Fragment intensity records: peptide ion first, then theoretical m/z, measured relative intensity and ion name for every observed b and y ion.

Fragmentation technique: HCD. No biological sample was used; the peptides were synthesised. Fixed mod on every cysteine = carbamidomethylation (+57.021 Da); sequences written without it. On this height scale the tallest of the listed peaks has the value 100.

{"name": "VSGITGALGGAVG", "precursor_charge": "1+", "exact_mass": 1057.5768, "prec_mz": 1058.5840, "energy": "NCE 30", "masses": [175.1077,244.1292,357.2133,458.2609,473.2718,515.2824,586.3195,699.4036,702.3781,756.4250,813.4465,884.4836,983.5520], "heights": [11,18,21,12,19,16,100,55,14,29,33,74,24], "assignment": ["y2+","b3+","b4+","b5+","y6+","b6+","b7+","b8+","y9+","b9+","b10+","b11+","b12+"]}

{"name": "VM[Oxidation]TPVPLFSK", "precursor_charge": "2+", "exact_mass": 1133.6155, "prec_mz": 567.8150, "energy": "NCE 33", "masses": [147.1128,234.1448,247.1111,348.1588,381.2133,394.2393,444.7631,494.2973,544.2800,591.3501,690.4185,787.4713,888.5189,1035.5543], "heights": [7,12,42,14,14,3,2,4,2,100,10,52,43,2], "assignment": ["y1+","y2+","b2+","b3+","y3+","y7++","y8++","y4+","b5+","y5+","y6+","y7+","y8+","y9+"]}

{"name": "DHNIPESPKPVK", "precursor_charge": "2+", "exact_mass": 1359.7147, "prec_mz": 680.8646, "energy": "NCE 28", "masses": [147.1128,253.0931,343.2340,367.1360,480.2201,568.3817,607.8118,623.3511,655.4138,706.3155,784.4564,793.3475,881.5091,994.5931,1018.4952,1108.6361], "heights": [5,42,14,47,51,6,4,18,6,1,1,1,100,13,6,23], "assignment": ["y1+","b2+","y3+","b3+","b4+","y5+","b11++","y11++","y6+","b6+","y7+","b7+","y8+","y9+","b9+","y10+"]}

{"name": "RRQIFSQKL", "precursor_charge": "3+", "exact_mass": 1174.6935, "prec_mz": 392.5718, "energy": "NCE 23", "masses": [132.1019,157.1084,221.1377,260.1969,277.6797,351.2139,394.7299,458.7592,475.2875,522.8067,622.3559], "heights": [23,2,3,8,2,10,34,91,2,100,1], "assignment": ["y1+","b2++","b3++","y2+","b4++","b5++","b6++","b7++","y4+","b8++","y5+"]}

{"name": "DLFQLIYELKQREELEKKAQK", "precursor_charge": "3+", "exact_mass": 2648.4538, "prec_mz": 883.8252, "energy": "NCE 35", "masses": [147.1128,229.1183,275.1714,346.2085,376.1867,474.3035,504.2453,602.3984,617.3293,693.8886,731.4410,757.9361,814.4781,878.9995,960.5311,1017.0731,1073.6151,1137.6444,1211.1786], "heights": [27,100,15,50,38,32,36,18,21,7,9,9,16,14,41,29,22,7,5], "assignment": ["y1+","b2+","y2+","y3+","b3+","y4+","b4+","y5+","b5+","y11++","y6+","y12++","y13++","y14++","y15++","y16++","y17++","y18++","y19++"]}

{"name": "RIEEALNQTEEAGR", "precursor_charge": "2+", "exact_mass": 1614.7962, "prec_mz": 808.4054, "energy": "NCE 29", "masses": [175.1190,303.1775,399.2350,432.2201,528.2776,599.3148,712.3988,790.3690,954.5003,1055.5480,1088.5331,1184.5906,1217.5757,1313.6332,1346.6183,1441.6918,1459.7023], "heights": [50,100,46,60,55,21,40,27,26,19,49,50,34,73,25,28,39], "assignment": ["y1+","y3+","b3+","y4+","b4+","b5+","b6+","y7+","b8+","b9+","y10+","b10+","y11+","b11+","y12+","b13+","y13+"]}

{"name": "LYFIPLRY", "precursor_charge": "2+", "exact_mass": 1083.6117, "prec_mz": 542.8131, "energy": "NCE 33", "masses": [274.6632,277.1547,338.1823,424.2231,451.2664,548.3191,661.4032,808.4716,971.5349], "heights": [4,42,2,15,2,83,27,100,13], "assignment": ["y4++","b2+","y2+","b3+","y3+","y4+","y5+","y6+","y7+"]}

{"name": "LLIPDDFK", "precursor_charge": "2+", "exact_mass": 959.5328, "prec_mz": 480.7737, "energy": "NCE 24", "masses": [227.1754,294.1812,311.1476,340.2595,367.6896,409.2082,524.2351,621.2878,734.3719,847.4560], "heights": [78,8,3,7,10,3,2,100,53,7], "assignment": ["b2+","y2+","y5++","b3+","y6++","y3+","y4+","y5+","y6+","y7+"]}

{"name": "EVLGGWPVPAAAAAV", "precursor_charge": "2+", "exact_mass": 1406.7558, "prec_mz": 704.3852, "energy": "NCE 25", "masses": [118.0863,189.1234,229.1183,260.1605,342.2024,456.2453,570.3246,642.3246,766.4457,838.4457,1006.5356,1077.5728,1148.6099,1219.6470], "heights": [25,83,28,17,11,14,67,69,39,100,25,47,56,42], "assignment": ["y1+","y2+","b2+","y3+","b3+","b5+","y7+","b6+","y9+","b8+","b10+","b11+","b12+","b13+"]}

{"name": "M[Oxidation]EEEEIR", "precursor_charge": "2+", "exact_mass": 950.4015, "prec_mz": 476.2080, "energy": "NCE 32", "masses": [175.1190,277.0853,288.2030,417.2456,546.2882,675.3308,804.3734], "heights": [46,30,86,41,80,100,30], "assignment": ["y1+","b2+","y2+","y3+","y4+","y5+","y6+"]}

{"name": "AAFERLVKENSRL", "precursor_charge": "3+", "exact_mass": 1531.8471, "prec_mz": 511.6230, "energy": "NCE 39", "masses": [132.1019,143.0815,288.1505,288.2030,290.1499,373.7114,375.2350,419.1925,423.2456,479.7876,489.2780,522.7955,557.8382,575.2936,618.3206,622.3595,688.3777,695.8937,701.3835,731.4122,746.4155,787.4461,845.4839,915.5411,958.5680], "heights": [10,42,4,5,3,8,16,1,2,2,57,3,23,38,77,35,29,100,3,61,45,10,21,4,10], "assignment": ["y1+","b2+","b5++","y2+","b3+","y6++","y3+","b4+","y7++","y8++","y4+","b9++","y9++","b5+","y5+","y10++","b6+","y11++","b12++","y12++","y6+","b7+","y7+","b8+","y8+"]}

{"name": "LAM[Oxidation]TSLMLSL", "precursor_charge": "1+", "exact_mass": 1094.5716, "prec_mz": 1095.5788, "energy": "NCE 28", "masses": [219.1339,332.1638,433.2115,520.2436,633.3276,764.3681,877.4521,964.4842], "heights": [4,31,21,38,67,100,52,19], "assignment": ["y2+","b3+","b4+","b5+","b6+","b7+","b8+","b9+"]}